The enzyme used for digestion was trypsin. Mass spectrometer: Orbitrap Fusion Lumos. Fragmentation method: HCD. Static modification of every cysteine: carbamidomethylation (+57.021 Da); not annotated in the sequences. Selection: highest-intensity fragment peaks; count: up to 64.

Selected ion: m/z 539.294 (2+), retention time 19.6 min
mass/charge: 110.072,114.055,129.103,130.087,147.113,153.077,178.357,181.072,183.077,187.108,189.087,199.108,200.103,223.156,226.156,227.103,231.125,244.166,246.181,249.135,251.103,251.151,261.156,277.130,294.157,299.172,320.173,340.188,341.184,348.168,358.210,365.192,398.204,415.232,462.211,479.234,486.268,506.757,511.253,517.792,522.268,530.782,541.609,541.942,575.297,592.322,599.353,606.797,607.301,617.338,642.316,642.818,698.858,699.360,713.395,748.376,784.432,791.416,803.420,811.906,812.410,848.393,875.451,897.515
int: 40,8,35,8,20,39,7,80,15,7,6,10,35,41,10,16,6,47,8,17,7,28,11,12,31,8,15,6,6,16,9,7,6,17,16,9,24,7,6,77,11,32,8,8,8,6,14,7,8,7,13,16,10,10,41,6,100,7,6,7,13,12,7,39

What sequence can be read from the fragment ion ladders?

Precursor neutral mass is 1076.573 Da (m/z 539.294, charge state 2+).

y ladder from the C-terminus, baseline water + proton = 19.018:
y1 147.113: +128.095 = K
y2 244.166: +97.053 = P
y3 358.210: +114.044 = N
y4 415.232: +57.022 = G
y5 486.268: +71.036 = A
y6 599.353: +113.085 = L/I
y7 713.395: +114.042 = N
y8 784.432: +71.037 = A
y9 897.515: +113.083 = L/I
Intact peptide (MH+) less the final y ion: 180.07 = H with the terminal +43.01

The b series is read from the N-terminus and starts from a proton (1.007):
b1 181.072: +180.065 = H with the terminal +43.01
b2 294.157: +113.085 = L/I
b3 365.192: +71.035 = A
b4 479.234: +114.042 = N
b5 592.322: +113.088 = L/I

The match is the peptide (carb)-HIANLAGNPK. Its calculated mass is 1076.573 Da. The steps do not tell L from I, so the letters chosen there are not shown by the ladders.

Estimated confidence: 90%
Ions assigned: y1 +K at 147.113 | y2 +P at 244.166 | y3 +N at 358.210 | y4 +G at 415.232 | y5 +A at 486.268 | y6 +L at 599.353 | y7 +N at 713.395 | y8 +A at 784.432 | y9 +I at 897.515 | b1 +(carb)-H at 181.072 | b2 +I at 294.157 | b3 +A at 365.192 | b4 +N at 479.234 | b5 +L at 592.322 | y1-H2O at 129.103 | y1-NH3 at 130.087 | y2-H2O at 226.156 | y3-NH3 at 341.184 | y4-NH3 at 398.204 | b4-NH3 at 462.211 | b5-NH3 at 575.297 | a1 at 153.077 | precursor-NH3++ at 530.782 | IAN internal at 299.172 | imm(H) at 110.072